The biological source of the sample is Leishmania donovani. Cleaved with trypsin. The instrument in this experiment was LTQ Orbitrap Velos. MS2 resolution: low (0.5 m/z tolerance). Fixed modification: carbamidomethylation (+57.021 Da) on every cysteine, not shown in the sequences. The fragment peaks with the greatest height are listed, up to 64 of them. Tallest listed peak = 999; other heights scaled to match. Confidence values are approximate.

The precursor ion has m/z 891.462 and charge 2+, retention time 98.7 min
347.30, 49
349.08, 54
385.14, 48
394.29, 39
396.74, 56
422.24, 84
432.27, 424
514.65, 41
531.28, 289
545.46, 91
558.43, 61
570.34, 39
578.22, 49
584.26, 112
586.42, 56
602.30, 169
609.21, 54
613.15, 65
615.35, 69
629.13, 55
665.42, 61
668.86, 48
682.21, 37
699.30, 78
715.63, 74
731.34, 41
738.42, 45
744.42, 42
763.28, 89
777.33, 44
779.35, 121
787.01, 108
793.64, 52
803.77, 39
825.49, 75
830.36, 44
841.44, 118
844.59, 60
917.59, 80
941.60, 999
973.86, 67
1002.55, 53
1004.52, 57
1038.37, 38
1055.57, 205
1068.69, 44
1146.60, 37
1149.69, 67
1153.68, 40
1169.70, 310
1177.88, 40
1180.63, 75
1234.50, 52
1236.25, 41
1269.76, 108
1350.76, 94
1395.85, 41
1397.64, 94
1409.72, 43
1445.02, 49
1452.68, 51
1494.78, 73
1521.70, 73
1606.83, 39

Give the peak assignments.
- 432.27: y3 +QER
- 531.28: y4 +V
- 602.30: y5 +A
- 844.59: y7 +EL
- 941.60: y8 +P
- 1055.57: y9 +N
- 1169.70: y10 +N
- 1397.64: y12 +EV
- 385.14: b4
- 841.44: b8
- 1180.63: b11 +PEL
- 1350.76: b13 +AV
- 584.26: y5-H2O

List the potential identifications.
LAEAEVNNPELAVQER [firm]

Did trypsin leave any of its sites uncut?
No missed cleavages.

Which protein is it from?
Hypothetical_protein_conserved (CGC20_1710, A0A3S7X7R9), residues 232 to 247.